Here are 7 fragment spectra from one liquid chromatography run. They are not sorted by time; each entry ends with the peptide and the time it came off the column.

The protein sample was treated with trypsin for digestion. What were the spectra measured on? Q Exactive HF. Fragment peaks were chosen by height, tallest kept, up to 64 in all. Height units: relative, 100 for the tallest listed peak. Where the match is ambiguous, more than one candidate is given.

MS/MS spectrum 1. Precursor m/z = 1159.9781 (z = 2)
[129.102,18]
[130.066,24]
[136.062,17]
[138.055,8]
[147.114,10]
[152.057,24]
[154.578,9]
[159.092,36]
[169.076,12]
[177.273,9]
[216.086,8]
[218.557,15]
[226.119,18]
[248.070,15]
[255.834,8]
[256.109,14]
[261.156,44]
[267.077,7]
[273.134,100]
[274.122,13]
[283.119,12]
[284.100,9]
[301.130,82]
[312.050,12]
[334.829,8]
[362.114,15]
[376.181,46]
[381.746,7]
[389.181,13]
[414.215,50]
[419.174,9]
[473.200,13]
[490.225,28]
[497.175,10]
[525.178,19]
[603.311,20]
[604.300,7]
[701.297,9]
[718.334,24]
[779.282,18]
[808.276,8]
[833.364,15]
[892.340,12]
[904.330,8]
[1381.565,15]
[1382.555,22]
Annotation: 129.102 y1-H2O, 147.114 y1, 159.092 immonium W, 226.119 internal-PQ, 248.070 internal-C[+57.0215]S, 261.156 y3, 273.134 a2, 274.122 internal-IC[+57.0215], 283.119 b2-H2O, 284.100 b2-NH3, 301.130 b2, 362.114 internal-C[+57.0215]SN, 376.181 y4, 389.181 internal-YPQ, 414.215 b3, 473.200 y5-NH3, 490.225 y5, 525.178 internal-C[+57.0215]SNY, 603.311 y6, 701.297 y7-NH3, 718.334 y7, 833.364 y8, 1381.565 y12
Assignment: NWIC[+57.0215]SNYPQYC[+57.0215]N[+0.9840]DINN[+0.9840]GGK
Confidence: very high
Retention time: 52.6 min

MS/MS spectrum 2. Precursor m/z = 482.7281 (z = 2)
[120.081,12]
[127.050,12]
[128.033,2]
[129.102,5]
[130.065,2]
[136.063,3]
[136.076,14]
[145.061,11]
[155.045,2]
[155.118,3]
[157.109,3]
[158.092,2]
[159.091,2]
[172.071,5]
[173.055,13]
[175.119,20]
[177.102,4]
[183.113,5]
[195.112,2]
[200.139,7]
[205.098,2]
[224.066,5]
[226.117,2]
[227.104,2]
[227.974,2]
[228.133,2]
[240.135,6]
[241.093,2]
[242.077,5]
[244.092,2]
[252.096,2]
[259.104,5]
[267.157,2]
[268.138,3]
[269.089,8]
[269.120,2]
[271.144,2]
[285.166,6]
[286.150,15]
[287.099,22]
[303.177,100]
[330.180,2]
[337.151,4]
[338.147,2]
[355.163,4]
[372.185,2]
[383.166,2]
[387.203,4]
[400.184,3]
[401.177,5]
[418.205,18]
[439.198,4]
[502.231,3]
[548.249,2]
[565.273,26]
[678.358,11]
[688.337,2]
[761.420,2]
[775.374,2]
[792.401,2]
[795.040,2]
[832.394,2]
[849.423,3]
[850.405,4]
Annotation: 120.081 immonium F, 145.061 a2, 155.045 b2-H2O, 157.109 y1-H2O, 158.092 y1-NH3, 172.071 internal-GN, 173.055 b2, 175.119 y1, 200.139 internal-NL-CO, 228.133 internal-NL, 244.092 internal-DQ, 259.104 a3, 269.089 b3-H2O, 285.166 y2-H2O, 286.150 y2-NH3, 287.099 b3, 303.177 y2, 372.185 a4, 400.184 b4, 401.177 y3-NH3, 418.205 y3, 548.249 y4-NH3, 565.273 y4, 678.358 y5, 775.374 y6-NH3, 792.401 y6, 832.394 y7-NH3, 849.423 y7
Assignment: N[+0.9840]GNLFDQR
Confidence: very high
Retention time: 36.2 min

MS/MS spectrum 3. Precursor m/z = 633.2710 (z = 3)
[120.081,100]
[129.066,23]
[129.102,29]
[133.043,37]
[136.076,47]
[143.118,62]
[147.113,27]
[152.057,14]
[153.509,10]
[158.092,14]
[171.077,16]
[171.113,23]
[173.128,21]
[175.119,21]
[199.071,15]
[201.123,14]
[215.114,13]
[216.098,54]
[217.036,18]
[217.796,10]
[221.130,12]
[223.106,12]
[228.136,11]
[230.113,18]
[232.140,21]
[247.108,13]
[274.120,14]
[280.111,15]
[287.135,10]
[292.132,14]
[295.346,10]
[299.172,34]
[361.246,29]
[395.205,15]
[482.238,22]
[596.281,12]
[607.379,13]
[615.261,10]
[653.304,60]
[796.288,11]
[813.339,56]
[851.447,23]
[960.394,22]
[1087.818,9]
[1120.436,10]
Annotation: 120.081 immonium F, 133.043 immonium C(cam), 136.076 immonium Y, 143.118 a2, 158.092 y1-NH3, 171.113 b2, 175.119 y1, 215.114 y2-NH3, 228.136 internal-VQ, 230.113 internal-TQ, 232.140 y2, 292.132 internal-QY, 299.172 b3, 395.205 y3, 482.238 y4, 596.281 y5, 653.304 y6, 813.339 y7, 960.394 y8, 1120.436 y9
Assignment: AVQYSTQC[+57.0215]FC[+57.0215]GNSYGR
Confidence: very high
Retention time: 38.5 min

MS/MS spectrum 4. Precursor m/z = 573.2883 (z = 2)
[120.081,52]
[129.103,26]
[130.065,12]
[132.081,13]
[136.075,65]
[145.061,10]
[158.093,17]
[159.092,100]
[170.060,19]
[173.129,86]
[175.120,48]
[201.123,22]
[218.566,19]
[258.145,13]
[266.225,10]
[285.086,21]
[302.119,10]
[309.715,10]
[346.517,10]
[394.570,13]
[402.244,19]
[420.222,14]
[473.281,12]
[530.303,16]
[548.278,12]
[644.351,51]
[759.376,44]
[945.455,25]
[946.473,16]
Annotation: 158.093 y1-NH3, 159.092 immonium W, 173.129 a2, 175.120 y1, 201.123 b2, 402.244 y3, 473.281 y4, 530.303 y5, 644.351 y6, 759.376 y7, 945.455 y8
Assignment: SLWDNGALNR
Confidence: very high
Retention time: 46.1 min

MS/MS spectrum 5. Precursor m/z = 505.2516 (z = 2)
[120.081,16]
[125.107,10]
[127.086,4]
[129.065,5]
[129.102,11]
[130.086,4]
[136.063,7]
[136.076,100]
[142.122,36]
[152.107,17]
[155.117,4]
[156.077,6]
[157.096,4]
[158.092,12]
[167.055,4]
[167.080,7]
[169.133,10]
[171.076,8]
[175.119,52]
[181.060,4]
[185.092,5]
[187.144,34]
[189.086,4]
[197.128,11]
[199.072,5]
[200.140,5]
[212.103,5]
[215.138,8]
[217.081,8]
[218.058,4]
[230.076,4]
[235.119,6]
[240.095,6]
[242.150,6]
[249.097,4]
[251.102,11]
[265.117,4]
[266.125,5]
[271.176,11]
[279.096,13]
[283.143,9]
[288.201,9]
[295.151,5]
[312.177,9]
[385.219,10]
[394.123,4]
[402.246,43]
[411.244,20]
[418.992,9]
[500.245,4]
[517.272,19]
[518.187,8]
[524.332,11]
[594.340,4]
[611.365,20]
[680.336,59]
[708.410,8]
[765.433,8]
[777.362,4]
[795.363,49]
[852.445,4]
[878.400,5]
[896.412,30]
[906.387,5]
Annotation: 136.076 immonium Y, 158.092 y1-NH3, 175.119 y1, 187.144 a2, 189.086 internal-TD-CO, 197.128 b2-H2O, 199.072 internal-TD-H2O, 215.138 b2, 217.081 internal-TD, 230.076 internal-N[+0.9840]N, 251.102 internal-DY-CO, 271.176 y2-NH3, 279.096 internal-DY, 288.201 y2, 385.219 y3-NH3, 394.123 internal-DYN[+0.9840], 402.246 y3, 500.245 y4-NH3, 517.272 y4, 680.336 y5, 795.363 y6, 878.400 y7-H2O, 896.412 y7
Assignment: LTDYN[+0.9840]NLR
Confidence: very high
Retention time: 29.4 min

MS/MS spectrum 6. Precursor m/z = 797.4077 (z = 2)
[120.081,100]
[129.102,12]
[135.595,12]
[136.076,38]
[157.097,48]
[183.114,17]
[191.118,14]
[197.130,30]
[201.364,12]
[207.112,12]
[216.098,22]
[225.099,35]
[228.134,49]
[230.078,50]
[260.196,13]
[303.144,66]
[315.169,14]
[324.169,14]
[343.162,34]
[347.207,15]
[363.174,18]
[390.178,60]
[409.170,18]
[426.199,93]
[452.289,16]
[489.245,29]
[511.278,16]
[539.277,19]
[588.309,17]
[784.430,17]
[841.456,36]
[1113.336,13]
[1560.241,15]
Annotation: 120.081 immonium F, 129.102 a2, 136.076 immonium Y, 157.097 b2, 197.130 internal-PV, 216.098 internal-SQ, 225.099 internal-SH, 228.134 b3, 303.144 y2, 390.178 y3, 489.245 y4, 588.309 y5, 784.430 y7, 841.456 y8
Assignment: VGAFSQYGPVVVSHF
Confidence: very high
Retention time: 62.9 min

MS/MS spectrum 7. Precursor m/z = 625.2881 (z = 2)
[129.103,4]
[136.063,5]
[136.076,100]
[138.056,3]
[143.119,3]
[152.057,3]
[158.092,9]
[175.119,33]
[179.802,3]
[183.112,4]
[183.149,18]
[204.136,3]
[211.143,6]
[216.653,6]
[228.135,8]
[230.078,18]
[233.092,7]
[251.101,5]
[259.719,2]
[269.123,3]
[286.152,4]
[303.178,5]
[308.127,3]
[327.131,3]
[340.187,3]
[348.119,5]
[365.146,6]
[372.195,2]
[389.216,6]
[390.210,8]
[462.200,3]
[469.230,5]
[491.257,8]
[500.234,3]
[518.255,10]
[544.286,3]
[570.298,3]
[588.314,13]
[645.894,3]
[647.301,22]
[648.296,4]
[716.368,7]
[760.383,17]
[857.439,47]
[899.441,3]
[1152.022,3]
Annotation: 136.076 immonium Y, 158.092 y1-NH3, 175.119 y1, 183.149 internal-PI-CO, 211.143 internal-PI, 230.078 b3, 340.187 internal-PIE, 372.195 y3-NH3, 389.216 y3, 469.230 internal-PIEE, 518.255 y4, 647.301 y5, 760.383 y6, 857.439 y7
Assignment: GGDYPIEEVDR
Confidence: very high
Retention time: 36.1 min